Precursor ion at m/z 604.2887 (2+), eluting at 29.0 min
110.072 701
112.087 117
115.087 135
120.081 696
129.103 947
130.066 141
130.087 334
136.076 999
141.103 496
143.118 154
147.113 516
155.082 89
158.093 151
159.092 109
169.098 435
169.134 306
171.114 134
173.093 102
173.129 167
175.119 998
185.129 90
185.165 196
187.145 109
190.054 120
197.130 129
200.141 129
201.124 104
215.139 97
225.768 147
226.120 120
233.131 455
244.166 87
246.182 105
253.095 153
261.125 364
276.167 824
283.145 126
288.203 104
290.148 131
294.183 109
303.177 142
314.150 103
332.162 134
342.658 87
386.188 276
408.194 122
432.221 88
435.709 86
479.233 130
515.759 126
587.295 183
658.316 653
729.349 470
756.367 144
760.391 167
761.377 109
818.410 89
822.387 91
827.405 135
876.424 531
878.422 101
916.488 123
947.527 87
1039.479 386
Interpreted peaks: 175.119 = y(1) | 303.177 = y(3) | 432.221 = y(4) | 658.316 = y(6) | 729.349 = y(7) | 876.424 = y(8) | 1039.479 = y(9) | 169.098 = b(2) | 332.162 = b(3) | 479.233 = b(4) | 158.093 = y(1)-NH3 | 314.150 = b(3)-H2O | 141.103 = a(2) | 233.131 = int(PY-CO) | 261.125 = int(PY) | 408.194 = int(PYF) | 112.087 = R-NH3 immonium | 120.081 = F immonium | 136.076 = Y immonium
Potential peptides:
  APYFAPEEGAR, probability 0.99
Modified residues: none
Formula: C55H78N14O17
Error: -3.4 ppm
Intensity explained: 47%
Bond coverage: 7 of 10

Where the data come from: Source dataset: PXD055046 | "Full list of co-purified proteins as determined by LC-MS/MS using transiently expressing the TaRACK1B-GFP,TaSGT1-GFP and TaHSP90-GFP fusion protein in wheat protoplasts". The specimen is from Triticum aestivum. Experimental condition: material: protoplasts; genotype: transient expression of TaSGT1-GFP; treatment: bait TaSGT1-GFP; time: 16 h after transfection; extract: immunoprecipitation eluate. For digestion, trypsin was used. Fragmented by HCD.